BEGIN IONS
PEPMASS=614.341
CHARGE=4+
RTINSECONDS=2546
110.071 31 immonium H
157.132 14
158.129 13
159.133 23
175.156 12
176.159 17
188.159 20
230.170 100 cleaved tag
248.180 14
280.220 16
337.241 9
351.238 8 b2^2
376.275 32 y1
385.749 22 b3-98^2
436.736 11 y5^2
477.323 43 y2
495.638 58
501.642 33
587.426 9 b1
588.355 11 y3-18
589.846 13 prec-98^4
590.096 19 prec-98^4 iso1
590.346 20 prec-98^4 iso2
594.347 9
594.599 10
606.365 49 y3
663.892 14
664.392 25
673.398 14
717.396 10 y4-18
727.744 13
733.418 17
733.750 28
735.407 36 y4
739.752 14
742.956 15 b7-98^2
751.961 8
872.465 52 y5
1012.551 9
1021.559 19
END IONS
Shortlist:
  (tmt)-K(tmt)NS(ph)LK(tmt)EDHEETK(tmt): 0.99
Mods: a TMT 6/10/11-plex tag on the N-terminus, a TMT 6/10/11-plex tag on K1, phosphorylation on S3, a TMT 6/10/11-plex tag on K5 and a TMT 6/10/11-plex tag on K12
Calculated mass: 2453.3338 Da
Bonds covered: 7 of 11
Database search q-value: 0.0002
Protein match: Sodium-dependent phosphate transporter 1 (SLC20A1, Q8WUM9)
Location: 275-286
Species: Homo sapiens
Precursor neutral mass: 2453.335 Da

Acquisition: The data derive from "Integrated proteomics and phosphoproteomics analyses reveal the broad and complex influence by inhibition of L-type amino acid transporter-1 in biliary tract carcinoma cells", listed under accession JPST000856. The sample was obtained from Homo sapiens. Sample conditions: strain: KKU-213; material: biliary tract cancer cells; extract: IMAC phosphopeptide enrichment. The digest was prepared with trypsin. Tandem mass spectra were obtained on Q Exactive.